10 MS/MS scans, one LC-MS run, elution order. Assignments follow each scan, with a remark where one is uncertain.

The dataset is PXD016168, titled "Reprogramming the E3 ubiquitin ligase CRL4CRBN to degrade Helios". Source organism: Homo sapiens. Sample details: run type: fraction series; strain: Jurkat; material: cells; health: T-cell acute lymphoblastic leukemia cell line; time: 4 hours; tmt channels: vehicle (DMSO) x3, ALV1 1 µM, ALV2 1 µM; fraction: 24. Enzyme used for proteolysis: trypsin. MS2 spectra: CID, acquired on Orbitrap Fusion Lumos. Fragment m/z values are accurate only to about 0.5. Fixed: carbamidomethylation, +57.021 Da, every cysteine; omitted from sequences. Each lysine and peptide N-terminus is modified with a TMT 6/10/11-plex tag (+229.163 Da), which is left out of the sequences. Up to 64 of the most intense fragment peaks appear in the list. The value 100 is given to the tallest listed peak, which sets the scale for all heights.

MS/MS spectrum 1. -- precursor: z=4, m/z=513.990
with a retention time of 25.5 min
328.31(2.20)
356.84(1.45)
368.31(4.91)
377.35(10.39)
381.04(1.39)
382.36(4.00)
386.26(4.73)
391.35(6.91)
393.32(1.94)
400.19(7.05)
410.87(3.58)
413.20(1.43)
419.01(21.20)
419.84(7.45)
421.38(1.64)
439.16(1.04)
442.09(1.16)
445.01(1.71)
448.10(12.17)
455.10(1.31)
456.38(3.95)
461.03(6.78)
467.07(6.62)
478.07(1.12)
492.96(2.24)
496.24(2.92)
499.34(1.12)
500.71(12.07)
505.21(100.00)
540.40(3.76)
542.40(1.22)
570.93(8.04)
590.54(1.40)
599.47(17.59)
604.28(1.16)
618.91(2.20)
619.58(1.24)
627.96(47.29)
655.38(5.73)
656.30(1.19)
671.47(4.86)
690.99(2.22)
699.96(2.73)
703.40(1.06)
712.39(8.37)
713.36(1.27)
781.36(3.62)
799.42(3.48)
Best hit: YFDGSGGN[Deamidated]NHAVEHYR - 50%; or YFDGSGGNN[Deamidated]HAVEHYR - 45%
Localization is not certain.
Ions assigned (best match): 570.93 is y9^2+, 599.47 is y10^2+, 627.96 is y11^2+, 419.01 is y11^3+, 671.47 is y12^2+, 448.10 is y12^3+, 699.96 is y13^2+, 505.21 is y14^3+, 540.40 is b2, 655.38 is b3, 712.39 is b4, 799.42 is b5, 656.30 is b3 13C, 713.36 is b4 13C

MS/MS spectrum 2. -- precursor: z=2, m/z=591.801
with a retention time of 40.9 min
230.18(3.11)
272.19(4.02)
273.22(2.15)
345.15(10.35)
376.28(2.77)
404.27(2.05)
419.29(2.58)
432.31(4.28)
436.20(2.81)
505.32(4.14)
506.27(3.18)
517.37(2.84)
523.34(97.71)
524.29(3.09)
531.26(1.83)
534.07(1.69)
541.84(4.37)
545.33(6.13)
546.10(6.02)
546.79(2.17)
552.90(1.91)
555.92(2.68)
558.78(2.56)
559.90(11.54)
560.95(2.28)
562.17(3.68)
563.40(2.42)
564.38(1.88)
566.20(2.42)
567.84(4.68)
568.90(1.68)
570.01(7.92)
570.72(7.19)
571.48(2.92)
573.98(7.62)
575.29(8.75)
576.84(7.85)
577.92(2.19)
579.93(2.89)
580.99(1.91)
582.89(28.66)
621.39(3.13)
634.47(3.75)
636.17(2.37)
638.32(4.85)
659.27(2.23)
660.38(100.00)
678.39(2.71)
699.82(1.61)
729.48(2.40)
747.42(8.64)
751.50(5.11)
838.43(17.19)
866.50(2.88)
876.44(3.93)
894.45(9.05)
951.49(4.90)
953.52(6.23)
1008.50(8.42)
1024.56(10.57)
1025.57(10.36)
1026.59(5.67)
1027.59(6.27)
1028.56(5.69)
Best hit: N[Deamidated]SLDSFGGR - 99%
Chemical formula: C47[13C]4H80N13[15N]O18
Calculated mass: 1181.5880 Da
Bonds covered: 8 of 8
Ions assigned: 436.20 is y4, 523.34 is y5, 638.32 is y6, 751.50 is y7, 838.43 is y8, 345.15 is b1, 432.31 is b2, 545.33 is b3, 660.38 is b4, 747.42 is b5, 894.45 is b6, 951.49 is b7, 1008.50 is b8, 272.19 is y3-NH3, 419.29 is y4-NH3, 505.32 is y5-H2O, 729.48 is b5-H2O, 876.44 is b6-H2O, 404.27 is a2, 517.37 is a3, 866.50 is a6, 582.89 is precursor-H2O^2+, 524.29 is y5 13C

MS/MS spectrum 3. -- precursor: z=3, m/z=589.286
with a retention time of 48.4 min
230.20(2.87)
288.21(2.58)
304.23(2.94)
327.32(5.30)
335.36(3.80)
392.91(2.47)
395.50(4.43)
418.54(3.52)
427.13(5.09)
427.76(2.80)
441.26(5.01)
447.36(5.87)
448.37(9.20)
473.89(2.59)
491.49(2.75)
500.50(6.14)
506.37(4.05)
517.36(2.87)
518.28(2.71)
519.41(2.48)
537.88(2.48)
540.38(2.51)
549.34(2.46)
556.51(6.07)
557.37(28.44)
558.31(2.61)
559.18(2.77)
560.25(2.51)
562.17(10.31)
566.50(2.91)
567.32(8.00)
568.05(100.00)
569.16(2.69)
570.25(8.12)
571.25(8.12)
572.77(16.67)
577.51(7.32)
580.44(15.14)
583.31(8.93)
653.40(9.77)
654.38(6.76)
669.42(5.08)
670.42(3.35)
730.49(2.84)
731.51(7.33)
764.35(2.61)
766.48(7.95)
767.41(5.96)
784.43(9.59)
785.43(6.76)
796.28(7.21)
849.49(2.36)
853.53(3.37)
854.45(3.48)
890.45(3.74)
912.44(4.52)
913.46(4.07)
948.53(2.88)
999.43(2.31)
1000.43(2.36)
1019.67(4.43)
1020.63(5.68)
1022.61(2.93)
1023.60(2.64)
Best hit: EFM[Oxidation]LSQDVEHER as its M+1 isotope - 99%
Chemical formula: C72[13C]4H118N19[15N]O26S
Calculated mass: 1763.8351 Da
Bonds covered: 9 of 11
Ions assigned: 304.23 is y2, 441.26 is y3, 570.25 is y4, 669.42 is y5, 784.43 is y6, 392.91 is y6^2+, 912.44 is y7, 999.43 is y8, 506.37 is b2, 653.40 is b3, 766.48 is b4, 853.53 is b5, 583.31 is precursor-H2O^3+

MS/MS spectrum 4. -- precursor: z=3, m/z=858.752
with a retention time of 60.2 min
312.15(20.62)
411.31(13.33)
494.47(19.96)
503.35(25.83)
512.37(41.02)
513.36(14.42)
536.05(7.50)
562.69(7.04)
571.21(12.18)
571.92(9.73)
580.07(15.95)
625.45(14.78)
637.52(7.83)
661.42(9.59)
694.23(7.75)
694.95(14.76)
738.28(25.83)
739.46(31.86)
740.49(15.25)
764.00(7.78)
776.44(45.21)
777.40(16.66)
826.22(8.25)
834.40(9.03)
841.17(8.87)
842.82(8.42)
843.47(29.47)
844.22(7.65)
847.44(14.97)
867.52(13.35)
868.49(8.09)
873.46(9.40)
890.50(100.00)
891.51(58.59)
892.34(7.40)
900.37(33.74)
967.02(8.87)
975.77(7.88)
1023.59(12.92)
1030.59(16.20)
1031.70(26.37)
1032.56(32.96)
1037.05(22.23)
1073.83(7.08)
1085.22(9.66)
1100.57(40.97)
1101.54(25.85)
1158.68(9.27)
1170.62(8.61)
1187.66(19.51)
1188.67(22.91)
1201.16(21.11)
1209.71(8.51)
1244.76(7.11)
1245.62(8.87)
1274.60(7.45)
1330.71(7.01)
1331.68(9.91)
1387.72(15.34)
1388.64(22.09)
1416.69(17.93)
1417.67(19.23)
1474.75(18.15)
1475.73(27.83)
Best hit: GTDGTDNPLSGGDQYQNITVHR - 99%
Chemical formula: C104[13C]4H169N32[15N]O40
Calculated mass: 2573.2309 Da
Bonds covered: 16 of 21
Ions assigned: 312.15 is y2, 411.31 is y3, 512.37 is y4, 625.45 is y5, 739.46 is y6, 867.52 is y7, 1030.59 is y8, 1158.68 is y9, 580.07 is y9^2+, 637.52 is y10^2+, 1330.71 is y11, 1387.72 is y12, 694.23 is y12^2+, 1474.75 is y13, 738.28 is y13^2+, 562.69 is y15^3+, 900.37 is y16^2+, 503.35 is b3, 661.42 is b5, 776.44 is b6, 890.50 is b7, 1100.57 is b9, 1187.66 is b10, 1244.76 is b11, 1416.69 is b13, 975.77 is b17^2+, 1085.22 is y20-H2O^2+, 873.46 is b7-NH3, 1170.62 is b10-NH3, 764.00 is b14-H2O^2+, 1073.83 is b19-H2O^2+, 494.47 is b8^2+ or y4-H2O, 513.36 is y4 13C, 740.49 is y6 13C, 777.40 is b6 13C, 868.49 is y7 13C, 891.51 is b7 13C, 1101.54 is b9 13C, 1417.67 is b13 13C

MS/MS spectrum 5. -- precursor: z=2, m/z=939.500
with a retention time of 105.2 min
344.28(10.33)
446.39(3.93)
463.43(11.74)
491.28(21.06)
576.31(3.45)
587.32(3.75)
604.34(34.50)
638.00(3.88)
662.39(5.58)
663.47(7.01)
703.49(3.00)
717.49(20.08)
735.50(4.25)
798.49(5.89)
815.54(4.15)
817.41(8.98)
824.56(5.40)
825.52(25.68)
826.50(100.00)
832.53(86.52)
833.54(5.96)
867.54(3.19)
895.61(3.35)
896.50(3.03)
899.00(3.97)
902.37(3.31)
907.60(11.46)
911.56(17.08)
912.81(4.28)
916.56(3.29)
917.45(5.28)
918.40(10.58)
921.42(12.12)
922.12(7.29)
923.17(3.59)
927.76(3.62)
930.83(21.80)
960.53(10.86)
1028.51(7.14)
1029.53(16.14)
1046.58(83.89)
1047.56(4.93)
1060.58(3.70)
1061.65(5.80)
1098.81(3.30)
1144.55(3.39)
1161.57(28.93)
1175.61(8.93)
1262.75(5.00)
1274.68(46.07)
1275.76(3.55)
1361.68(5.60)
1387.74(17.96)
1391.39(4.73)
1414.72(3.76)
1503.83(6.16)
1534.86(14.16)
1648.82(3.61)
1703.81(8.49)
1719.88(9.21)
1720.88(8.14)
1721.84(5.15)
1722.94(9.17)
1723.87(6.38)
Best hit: NFILDQTNVSAAAQ[Deamidated]R - 98%
Chemical formula: C78[13C]4H133N22[15N]O27
Calculated mass: 1876.9846 Da
Bonds covered: 12 of 14
Ions assigned: 446.39 is y4, 703.49 is y7, 817.41 is y8, 918.40 is y9, 1046.58 is y10, 1161.57 is y11, 1274.68 is y12, 638.00 is y12^2+, 1387.74 is y13, 1534.86 is y14, 344.28 is b1, 491.28 is b2, 717.49 is b4, 832.53 is b5, 960.53 is b6, 1061.65 is b7, 1175.61 is b8, 1361.68 is b10, 1503.83 is b12, 1703.81 is b14, 1028.51 is y10-H2O, 1029.53 is y10-NH3, 1144.55 is y11-NH3, 815.54 is b5-NH3, 1414.72 is b11-H2O, 463.43 is a2, 576.31 is a3, 604.34 is y6 or b3, 930.83 is precursor-H2O^2+, 833.54 is b5 13C, 1047.56 is y10 13C, 1275.76 is y12 13C

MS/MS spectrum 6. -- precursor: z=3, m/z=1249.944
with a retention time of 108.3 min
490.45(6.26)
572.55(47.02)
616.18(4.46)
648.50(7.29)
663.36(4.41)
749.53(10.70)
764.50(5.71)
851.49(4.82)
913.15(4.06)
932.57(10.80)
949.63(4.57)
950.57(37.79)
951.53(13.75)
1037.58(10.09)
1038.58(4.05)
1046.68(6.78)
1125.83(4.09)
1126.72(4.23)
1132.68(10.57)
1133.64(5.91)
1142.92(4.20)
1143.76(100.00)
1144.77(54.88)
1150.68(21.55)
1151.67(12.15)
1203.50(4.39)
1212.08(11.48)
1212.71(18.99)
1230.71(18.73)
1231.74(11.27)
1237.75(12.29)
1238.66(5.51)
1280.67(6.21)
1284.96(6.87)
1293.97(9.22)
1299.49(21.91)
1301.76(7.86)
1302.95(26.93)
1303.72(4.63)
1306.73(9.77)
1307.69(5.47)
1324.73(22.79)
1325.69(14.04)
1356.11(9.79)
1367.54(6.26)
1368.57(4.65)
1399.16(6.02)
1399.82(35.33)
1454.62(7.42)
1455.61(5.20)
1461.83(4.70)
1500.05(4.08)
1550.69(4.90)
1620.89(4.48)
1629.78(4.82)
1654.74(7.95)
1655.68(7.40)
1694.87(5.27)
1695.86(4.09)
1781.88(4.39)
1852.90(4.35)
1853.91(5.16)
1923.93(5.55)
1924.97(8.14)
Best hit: CSSVTSVSLSSPSDASAASSSTCASPPSLTSANK as its M+1 isotope - 99%
Chemical formula: C146[13C]8H258N40[15N]2O61S2
Calculated mass: 3745.8028 Da
Bonds covered: 21 of 33
Ions assigned: 490.45 is y2, 648.50 is y4, 749.53 is y5, 949.63 is y7, 1046.68 is y8, 1143.76 is y9, 572.55 is y9^2+, 1230.71 is y10, 1301.76 is y11, 1461.83 is y12, 1212.08 is y23^2+, 1299.49 is y25^2+, 1356.11 is y26^2+, 1399.16 is y27^2+, 663.36 is b4, 764.50 is b5, 851.49 is b6, 950.57 is b7, 1037.58 is b8, 1150.68 is b9, 1237.75 is b10, 1324.73 is b11, 1694.87 is b15, 1781.88 is b16, 1852.90 is b17, 1923.93 is b18, 1302.95 is b25^2+, 1126.72 is y9-NH3, 1132.68 is b9-H2O, 1306.73 is b11-H2O, 932.57 is b7-H2O or y7-NH3, 951.53 is b7 13C, 1038.58 is b8 13C, 1133.64 is b9-H2O 13C, 1144.77 is y9 13C, 1151.67 is b9 13C, 1231.74 is y10 13C, 1238.66 is b10 13C, 1307.69 is b11-H2O 13C, 1325.69 is b11 13C, 1695.86 is b15 13C, 1853.91 is b17 13C, 1924.97 is b18 13C

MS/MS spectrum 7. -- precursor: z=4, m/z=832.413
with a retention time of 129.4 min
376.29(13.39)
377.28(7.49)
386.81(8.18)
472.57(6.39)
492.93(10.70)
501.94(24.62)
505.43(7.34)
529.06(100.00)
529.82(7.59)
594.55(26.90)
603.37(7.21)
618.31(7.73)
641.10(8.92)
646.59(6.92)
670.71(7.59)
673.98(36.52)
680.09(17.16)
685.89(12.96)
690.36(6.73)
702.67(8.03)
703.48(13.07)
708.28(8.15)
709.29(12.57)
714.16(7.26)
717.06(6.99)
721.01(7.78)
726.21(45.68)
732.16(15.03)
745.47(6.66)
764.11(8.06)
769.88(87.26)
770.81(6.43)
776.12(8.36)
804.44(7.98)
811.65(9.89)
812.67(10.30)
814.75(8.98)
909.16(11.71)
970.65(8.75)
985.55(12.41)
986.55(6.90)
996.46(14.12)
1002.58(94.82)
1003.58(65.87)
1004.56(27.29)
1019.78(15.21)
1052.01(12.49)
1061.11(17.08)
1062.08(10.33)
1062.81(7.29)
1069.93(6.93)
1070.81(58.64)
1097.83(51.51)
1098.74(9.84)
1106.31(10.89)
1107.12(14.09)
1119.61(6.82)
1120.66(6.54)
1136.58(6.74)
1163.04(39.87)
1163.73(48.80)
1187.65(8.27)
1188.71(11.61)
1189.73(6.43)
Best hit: VFPQAGNLMPM[Oxidation]GPGHASVSSLPTNSGQQDR as its M+1 isotope - 45%; or something else - 55%
Ions assigned: 603.37 is y5, 690.36 is y6, 804.44 is y7, 1002.58 is y9, 501.94 is y9^2+, 1069.93 is y21^2+, 1187.65 is b9, 1062.81 is b19^2+, 1106.31 is b20^2+, 1163.04 is b21^2+, 1061.11 is y21-H2O^2+, 1003.58 is y9 13C

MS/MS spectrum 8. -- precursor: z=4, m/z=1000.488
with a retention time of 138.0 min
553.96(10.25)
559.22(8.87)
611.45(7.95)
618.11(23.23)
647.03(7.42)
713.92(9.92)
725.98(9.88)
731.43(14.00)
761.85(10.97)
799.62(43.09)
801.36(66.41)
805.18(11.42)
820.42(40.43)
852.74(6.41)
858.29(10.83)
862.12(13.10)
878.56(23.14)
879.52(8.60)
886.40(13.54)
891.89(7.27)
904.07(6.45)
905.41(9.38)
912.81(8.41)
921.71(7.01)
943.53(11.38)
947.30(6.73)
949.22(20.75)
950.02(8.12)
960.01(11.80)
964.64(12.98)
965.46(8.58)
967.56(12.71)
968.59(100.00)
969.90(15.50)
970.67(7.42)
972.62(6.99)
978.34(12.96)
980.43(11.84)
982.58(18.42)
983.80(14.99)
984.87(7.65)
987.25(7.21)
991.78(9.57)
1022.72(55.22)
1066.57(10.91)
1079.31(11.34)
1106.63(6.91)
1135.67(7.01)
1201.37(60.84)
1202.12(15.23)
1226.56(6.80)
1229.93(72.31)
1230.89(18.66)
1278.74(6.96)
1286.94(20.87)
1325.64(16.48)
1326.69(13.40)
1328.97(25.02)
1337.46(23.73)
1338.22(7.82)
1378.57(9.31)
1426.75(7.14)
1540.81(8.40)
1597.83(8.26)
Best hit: GSDELFSTCVTNGPFIM[Oxidation]SSNSASAAN[Deamidated]GNDSKK as its M+1 isotope - 90%
Chemical formula: C159[13C]12H272N41[15N]3O61S2
Calculated mass: 3996.9290 Da
Bonds covered: 18 of 31
Ions assigned: 1106.63 is y6, 553.96 is y6^2+, 611.45 is y7^2+, 647.03 is y8^2+, 725.98 is y10^2+, 805.18 is y12^2+, 862.12 is y13^2+, 949.22 is y15^2+, 1022.72 is y16^2+, 1079.31 is y17^2+, 1201.37 is y19^2+, 801.36 is y19^3+, 1229.93 is y20^2+, 1286.94 is y21^2+, 858.29 is y21^3+, 1337.46 is y22^2+, 891.89 is y22^3+, 618.11 is b4, 731.43 is b5, 878.56 is b6, 1066.57 is b8, 1226.56 is b9, 1325.64 is b10, 1426.75 is b11, 1540.81 is b12, 1597.83 is b13, 799.62 is b13^2+, 820.42 is y3 or y20^3+, 978.34 is b16^2+ or y24^3+, 879.52 is b6 13C, 1326.69 is b10 13C

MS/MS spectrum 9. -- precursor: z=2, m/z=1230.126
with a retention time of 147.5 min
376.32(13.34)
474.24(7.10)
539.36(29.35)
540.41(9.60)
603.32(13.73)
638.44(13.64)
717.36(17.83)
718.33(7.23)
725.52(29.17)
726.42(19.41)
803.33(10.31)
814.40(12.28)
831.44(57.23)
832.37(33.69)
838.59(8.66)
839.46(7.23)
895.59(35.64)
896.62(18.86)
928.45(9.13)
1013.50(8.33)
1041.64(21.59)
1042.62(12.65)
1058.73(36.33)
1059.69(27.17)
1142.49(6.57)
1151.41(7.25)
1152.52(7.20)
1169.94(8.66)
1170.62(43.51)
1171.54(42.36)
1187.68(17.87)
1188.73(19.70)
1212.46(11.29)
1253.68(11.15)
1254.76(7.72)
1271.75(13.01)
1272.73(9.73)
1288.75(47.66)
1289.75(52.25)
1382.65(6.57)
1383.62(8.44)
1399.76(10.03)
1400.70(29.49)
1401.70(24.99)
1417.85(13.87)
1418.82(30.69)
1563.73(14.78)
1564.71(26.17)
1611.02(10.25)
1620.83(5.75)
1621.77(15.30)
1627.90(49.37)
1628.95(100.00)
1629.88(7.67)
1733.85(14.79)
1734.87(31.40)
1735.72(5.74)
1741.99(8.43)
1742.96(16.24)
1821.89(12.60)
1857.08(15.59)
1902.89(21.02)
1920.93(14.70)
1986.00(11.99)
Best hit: DEENNPLETEYGLSVYK as its M+1 isotope - 95%
Chemical formula: C103[13C]8H170N22[15N]2O38
Calculated mass: 2457.2317 Da
Bonds covered: 15 of 16
Ions assigned: 376.32 is y1, 539.36 is y2, 638.44 is y3, 725.52 is y4, 838.59 is y5, 895.59 is y6, 1058.73 is y7, 1187.68 is y8, 1288.75 is y9, 1417.85 is y10, 1627.90 is y12, 1741.99 is y13, 474.24 is b2, 603.32 is b3, 717.36 is b4, 831.44 is b5, 928.45 is b6, 1170.62 is b8, 1400.70 is b10, 1563.73 is b11, 1620.83 is b12, 1733.85 is b13, 1399.76 is y10-H2O, 814.40 is b5-NH3, 1253.68 is b9-H2O, 1382.65 is b10-H2O, 1383.62 is b10-NH3, 1902.89 is b15-NH3, 1013.50 is a7, 1142.49 is a8, 1041.64 is b7 or y7-NH3, 1271.75 is b9 or y9-NH3, 540.41 is y2 13C, 718.33 is b4 13C, 832.37 is b5 13C, 896.62 is y6 13C, 1059.69 is y7 13C, 1401.70 is b10 13C

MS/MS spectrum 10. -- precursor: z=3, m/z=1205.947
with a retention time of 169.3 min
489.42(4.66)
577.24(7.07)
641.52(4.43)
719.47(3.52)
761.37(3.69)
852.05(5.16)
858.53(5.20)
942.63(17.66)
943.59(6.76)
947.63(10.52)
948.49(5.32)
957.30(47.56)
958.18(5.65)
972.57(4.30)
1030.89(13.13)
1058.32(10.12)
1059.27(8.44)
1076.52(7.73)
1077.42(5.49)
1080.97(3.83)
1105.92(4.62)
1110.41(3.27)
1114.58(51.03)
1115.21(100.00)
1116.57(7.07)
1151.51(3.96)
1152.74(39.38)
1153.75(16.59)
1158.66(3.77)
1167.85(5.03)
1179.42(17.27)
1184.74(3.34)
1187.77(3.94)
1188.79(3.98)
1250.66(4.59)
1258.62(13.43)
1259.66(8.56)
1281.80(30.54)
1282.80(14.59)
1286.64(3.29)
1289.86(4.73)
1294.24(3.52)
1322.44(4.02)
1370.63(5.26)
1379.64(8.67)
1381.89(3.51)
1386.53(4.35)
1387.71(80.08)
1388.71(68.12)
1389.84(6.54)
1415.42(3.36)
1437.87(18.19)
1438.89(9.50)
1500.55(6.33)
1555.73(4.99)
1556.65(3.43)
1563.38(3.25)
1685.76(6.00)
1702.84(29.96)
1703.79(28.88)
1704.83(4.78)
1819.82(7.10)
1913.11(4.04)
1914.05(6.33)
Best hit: EEEGLANGSAAEPAM[Oxidation]PN[Deamidated]TYGVEPLPQEVLK - 75%; or something else - 25%
Ions assigned: 489.42 is y2, 942.63 is y6, 1152.74 is y8, 1281.80 is y9, 641.52 is y9^2+, 1437.87 is y11, 719.47 is y11^2+, 1914.05 is y15, 1030.89 is y16^2+, 1115.21 is y18^2+, 1179.42 is y19^2+, 1250.66 is y21^2+, 1294.24 is y22^2+, 1379.64 is y24^2+, 1415.42 is y25^2+, 1500.55 is y27^2+, 858.53 is b6, 972.57 is b7, 1116.57 is b9, 1258.62 is b11, 1387.71 is b12, 1555.73 is b14, 1702.84 is b15, 1058.32 is y17-NH3^2+, 1685.76 is b15-NH3, 1080.97 is b19-H2O^2+, 943.59 is y6 13C, 1153.75 is y8 13C, 1259.66 is b11 13C, 1282.80 is y9 13C, 1388.71 is b12 13C, 1438.89 is y11 13C, 1556.65 is b14 13C, 1703.79 is b15 13C